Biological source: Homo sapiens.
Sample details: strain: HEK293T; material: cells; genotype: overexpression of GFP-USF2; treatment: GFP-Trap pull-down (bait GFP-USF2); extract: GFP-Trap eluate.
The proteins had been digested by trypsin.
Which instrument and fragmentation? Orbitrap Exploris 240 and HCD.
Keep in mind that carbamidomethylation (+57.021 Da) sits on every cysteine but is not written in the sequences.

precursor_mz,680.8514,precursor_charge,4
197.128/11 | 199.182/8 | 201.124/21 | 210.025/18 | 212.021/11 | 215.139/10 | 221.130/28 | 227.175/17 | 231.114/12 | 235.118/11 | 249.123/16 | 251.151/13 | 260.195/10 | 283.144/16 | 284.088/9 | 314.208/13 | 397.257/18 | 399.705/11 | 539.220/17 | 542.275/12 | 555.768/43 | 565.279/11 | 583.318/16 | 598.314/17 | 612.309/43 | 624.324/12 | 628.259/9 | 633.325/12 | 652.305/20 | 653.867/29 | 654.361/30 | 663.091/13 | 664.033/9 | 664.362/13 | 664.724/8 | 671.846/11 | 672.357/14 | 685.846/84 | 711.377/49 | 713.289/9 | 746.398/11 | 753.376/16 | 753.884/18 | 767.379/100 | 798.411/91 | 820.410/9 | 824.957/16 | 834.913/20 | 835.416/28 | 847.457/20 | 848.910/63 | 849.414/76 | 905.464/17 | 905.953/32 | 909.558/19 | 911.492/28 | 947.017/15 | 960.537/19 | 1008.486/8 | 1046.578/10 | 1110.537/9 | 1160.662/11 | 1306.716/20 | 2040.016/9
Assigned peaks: [(199.182, "int. LL-28"), (201.124, "int. LS"), (221.130, "int. TF-28"), (227.175, "int. LL"), (231.114, "int. TF-18"), (249.123, "int. TF"), (251.151, "int. HI"), (260.195, "y2"), (314.208, "int. LLS"), (397.257, "y3"), (399.705, "y8^2+"), (555.768, "b9^2+"), (583.318, "y5"), (612.309, "b10^2+"), (654.361, "y6"), (685.846, "b11^2+"), (711.377, "y7"), (767.379, "b12^2+"), (798.411, "y8"), (848.910, "b13^2+"), (849.414, "b13^2+ iso1"), (905.464, "b14^2+"), (911.492, "y9"), (1110.537, "b9")]
Ranking:
  [-17.0265]-QAKEERTFHIFYYLLSGAGEHLK: almost certain, 99%
Mods: cyclisation to pyroglutamate on the N-terminus; Formula: C127H186N32O35; Error: +0.2 ppm; Share of listed intensity explained: 58%; Bond coverage: 12 of 22; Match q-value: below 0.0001; From protein: Myosin-9 (MYH9, P35579); Neutral mass: 2719.376 Da; Stretches of unproven order: Q1-H9, G19-E20, L22-K23